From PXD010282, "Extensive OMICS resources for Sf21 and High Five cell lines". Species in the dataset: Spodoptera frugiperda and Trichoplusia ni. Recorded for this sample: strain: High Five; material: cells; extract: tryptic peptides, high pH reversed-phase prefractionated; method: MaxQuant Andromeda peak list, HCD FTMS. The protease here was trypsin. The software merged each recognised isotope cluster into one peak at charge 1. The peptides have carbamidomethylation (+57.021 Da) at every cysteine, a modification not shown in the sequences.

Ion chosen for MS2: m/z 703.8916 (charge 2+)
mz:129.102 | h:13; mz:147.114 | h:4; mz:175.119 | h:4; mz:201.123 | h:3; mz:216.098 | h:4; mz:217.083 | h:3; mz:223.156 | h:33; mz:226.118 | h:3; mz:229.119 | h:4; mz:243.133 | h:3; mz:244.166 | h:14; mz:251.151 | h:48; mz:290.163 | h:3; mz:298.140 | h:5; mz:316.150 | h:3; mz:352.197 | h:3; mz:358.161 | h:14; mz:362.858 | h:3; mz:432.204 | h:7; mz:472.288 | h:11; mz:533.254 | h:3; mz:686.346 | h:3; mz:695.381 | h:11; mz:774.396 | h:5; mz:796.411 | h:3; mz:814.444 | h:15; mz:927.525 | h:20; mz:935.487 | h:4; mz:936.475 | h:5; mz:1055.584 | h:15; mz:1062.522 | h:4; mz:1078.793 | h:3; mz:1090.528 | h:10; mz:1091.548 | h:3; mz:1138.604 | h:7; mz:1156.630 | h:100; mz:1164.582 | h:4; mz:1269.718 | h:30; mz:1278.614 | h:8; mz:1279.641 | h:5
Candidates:
  HLTQINVEPLSR: very strong, 99%
Formula: C61H103N19O19; Error: +0.6 ppm; Backbone bonds with an ion: 7 of 11; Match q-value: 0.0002; Observed mass: 1405.769 Da; Order not shown by the fragments: N6-E8, P9-S11
Peak labels:
y1 175.119
LS internal 201.123
a2 223.156
VE internal 229.119
b2 251.151
b3 352.197
y4 472.288
precursor-NH3 2+ 695.381
y7 814.444
y8 927.525
b8 935.487
y9 1055.584
y10 1156.630
y11 1269.718